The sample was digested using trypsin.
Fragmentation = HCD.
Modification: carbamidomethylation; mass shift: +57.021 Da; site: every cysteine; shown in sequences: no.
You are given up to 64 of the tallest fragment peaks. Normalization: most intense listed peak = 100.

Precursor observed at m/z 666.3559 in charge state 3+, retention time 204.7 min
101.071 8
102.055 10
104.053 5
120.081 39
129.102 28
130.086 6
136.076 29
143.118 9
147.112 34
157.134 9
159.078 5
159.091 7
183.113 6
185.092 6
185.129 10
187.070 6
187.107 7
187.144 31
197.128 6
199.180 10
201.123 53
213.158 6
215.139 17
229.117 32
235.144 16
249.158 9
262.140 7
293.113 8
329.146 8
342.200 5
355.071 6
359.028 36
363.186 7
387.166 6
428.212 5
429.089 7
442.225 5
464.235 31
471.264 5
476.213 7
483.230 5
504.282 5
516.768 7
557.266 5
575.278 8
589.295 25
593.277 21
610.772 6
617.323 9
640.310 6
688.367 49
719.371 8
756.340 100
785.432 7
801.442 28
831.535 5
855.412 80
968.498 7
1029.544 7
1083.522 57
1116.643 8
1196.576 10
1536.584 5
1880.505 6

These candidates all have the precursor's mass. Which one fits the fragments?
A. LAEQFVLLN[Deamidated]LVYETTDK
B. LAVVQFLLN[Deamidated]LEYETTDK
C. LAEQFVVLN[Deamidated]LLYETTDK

Answer: A (LAEQFVLLN[Deamidated]LVYETTDK).

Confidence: almost certain
Interpreted peaks: immonium Q 101.071 | immonium E 102.055 | immonium F 120.081 | y1-H2O 129.102 | y1-NH3 130.086 | immonium Y 136.076 | y1 147.112 | a2 157.134 | b2 185.129 | internal-LN[Deamidated]-CO 201.123 | internal-VL 213.158 | internal-LN[Deamidated] 229.117 | y2 262.140 | internal-YE 293.113 | internal-AEQ 329.146 | internal-LLN[Deamidated] 342.200 | y3 363.186 | y7^2 428.212 | b4 442.225 | y4 464.235 | internal-AEQF 476.213 | y5-H2O 575.278 | b5 589.295 | y5 593.277 | b6 688.367 | y6 756.340 | b7 801.442 | y7 855.412 | y8 968.498 | b9 1029.544 | y9 1083.522